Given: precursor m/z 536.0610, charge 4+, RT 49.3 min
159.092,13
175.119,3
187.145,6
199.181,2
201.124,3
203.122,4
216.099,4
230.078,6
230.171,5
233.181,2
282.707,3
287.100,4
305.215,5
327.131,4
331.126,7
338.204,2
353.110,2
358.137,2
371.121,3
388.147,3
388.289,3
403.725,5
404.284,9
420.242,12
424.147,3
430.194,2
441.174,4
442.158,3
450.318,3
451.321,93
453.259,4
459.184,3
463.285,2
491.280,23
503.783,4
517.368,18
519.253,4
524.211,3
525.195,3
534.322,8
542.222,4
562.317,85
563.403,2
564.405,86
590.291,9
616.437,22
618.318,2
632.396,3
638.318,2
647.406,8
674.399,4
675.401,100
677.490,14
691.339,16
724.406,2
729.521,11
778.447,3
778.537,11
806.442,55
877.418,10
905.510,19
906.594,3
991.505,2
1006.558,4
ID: [TMTpro]-DAALMVTNDGATILK[TMTpro]
Probability correct: 0.99
Runners-up: none close
Modified residues: a TMTpro tag on the N-terminus and a TMTpro tag on K15
Calculated mass: 2140.2059 Da
Intensity explained: 73%
Bond coverage: 12 of 14
Organism: Mus musculus
Observed mass: 2140.215 Da
Residues the ladder does not order: N8-D9, G10-A11
Peaks accounted for: 675.401 b4+, 451.321 y1+, 564.405 y2+, 562.317 b3+, 806.442 b5+, 491.280 b2+, 905.510 b6+, 677.490 y3+, 420.242 b1+, 778.537 y4+, 647.406 a4+, 534.322 a3+, 331.126 int(TND), 230.078 int(ND), 305.215 tag ion, 1006.558 b7+, 216.099 int(TN), 287.100 int(NDG), 388.147 int(TNDG), 778.447 a5+, 282.707 y2++, 201.124 int(VT), 906.594 y6+, 430.194 int(VTND), 463.285 a2+, 358.137 int(NDGA)

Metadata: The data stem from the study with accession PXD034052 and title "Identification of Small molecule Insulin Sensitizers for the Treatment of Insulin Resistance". Sample organism: Mus musculus. Recorded for this sample: multiplex: pooled TMTpro-16plex channels of mixed experimental conditions. The sample was digested using trypsin. MS instrument: Orbitrap Eclipse | fragmentation: HCD.